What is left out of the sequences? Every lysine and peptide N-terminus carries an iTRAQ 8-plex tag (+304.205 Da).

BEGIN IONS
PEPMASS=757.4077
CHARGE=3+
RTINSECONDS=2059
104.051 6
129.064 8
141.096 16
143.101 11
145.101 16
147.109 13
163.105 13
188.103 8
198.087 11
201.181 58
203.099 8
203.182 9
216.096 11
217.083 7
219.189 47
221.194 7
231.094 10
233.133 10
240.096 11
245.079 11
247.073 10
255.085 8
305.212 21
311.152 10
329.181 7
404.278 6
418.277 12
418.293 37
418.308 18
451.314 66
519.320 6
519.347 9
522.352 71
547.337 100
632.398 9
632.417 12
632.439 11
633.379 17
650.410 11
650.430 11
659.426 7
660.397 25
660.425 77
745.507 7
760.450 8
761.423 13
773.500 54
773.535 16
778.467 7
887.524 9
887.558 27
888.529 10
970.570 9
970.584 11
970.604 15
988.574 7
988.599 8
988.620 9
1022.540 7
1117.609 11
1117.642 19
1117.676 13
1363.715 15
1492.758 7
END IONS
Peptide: LEILNTEMDEQQAK [very strong]
Modified residues: only the fixed ones | Elemental formula: C83[13C]14H164N24[15N]2O33S | Theoretical neutral mass: 2269.2085 Da | Mass error: -3.2 ppm | Explained intensity: 57% | Backbone bonds with an ion: 13 of 13 | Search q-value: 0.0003 | Protein match: Membrane protein (TEU_08640, A0A097QV88) | Species: Thermococcus eurythermalis | Neutral mass: 2269.201 Da
Ions assigned: 104.051: imm M, 188.103: int. NT-CO, 198.087: int. NT-H2O, 216.096: int. NT, 247.073: int. MD, 305.212: cleaved tag, 329.181: int. LNT, 418.293: b1+, 451.314: y1+, 519.347: a2+, 522.352: y2+, 547.337: b2+, 632.398: y3-H2O+, 632.439: a3+, 633.379: y3-NH3+, 650.410: y3+, 660.425: b3+, 745.507: a4+, 773.500: b4+, 778.467: y4+, 887.558: b5+, 970.584: b6-H2O+, 988.599: b6+, 1022.540: y6+, 1117.642: b7+, 1363.715: b9+, 1492.758: b10+

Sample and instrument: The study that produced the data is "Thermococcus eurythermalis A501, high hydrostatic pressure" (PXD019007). The specimen is from Thermococcus eurythermalis. Recorded for this sample: strain: A501; material: cells; medium: Thermococcales rich medium; genome: CP008887-CP008888. For digestion, trypsin was used. The experiment used TripleTOF 5600 as its mass spectrometer.